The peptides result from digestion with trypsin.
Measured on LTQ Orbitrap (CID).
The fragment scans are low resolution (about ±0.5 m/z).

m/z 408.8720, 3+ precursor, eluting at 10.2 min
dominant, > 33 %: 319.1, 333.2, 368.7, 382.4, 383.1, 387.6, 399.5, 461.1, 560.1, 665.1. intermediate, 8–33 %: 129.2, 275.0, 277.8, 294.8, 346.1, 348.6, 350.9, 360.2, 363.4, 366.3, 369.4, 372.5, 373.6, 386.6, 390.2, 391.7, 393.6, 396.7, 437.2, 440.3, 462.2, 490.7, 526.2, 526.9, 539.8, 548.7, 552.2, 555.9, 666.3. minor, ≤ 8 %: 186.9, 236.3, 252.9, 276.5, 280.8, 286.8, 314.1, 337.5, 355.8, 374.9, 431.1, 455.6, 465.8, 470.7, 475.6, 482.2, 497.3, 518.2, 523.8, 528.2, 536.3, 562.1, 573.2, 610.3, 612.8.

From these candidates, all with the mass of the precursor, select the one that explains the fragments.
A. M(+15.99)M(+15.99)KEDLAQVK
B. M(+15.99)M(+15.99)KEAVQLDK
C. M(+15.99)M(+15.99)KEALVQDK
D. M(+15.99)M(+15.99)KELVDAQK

D, sequence M(+15.99)M(+15.99)KELVDAQK. A count of matched b and y ions gives 7 for A, 8 for B, 9 for C and 16 for D.

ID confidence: 99%
What each peak is: {"y2 +QK": 275.0, "y3 +A": 346.1, "y4 +D": 461.1, "y5 +V": 560.1, "y8²⁺ +KEL": 465.8, "b4": 552.2, "b4²⁺": 276.5, "b5 +L": 665.1, "b5²⁺": 333.2, "b6²⁺ +V": 382.4, "b7²⁺ +D": 440.3, "b8²⁺ +A": 475.6, "b9²⁺ +Q": 539.8, "y4 M+1": 462.2, "b5 M+1": 666.3}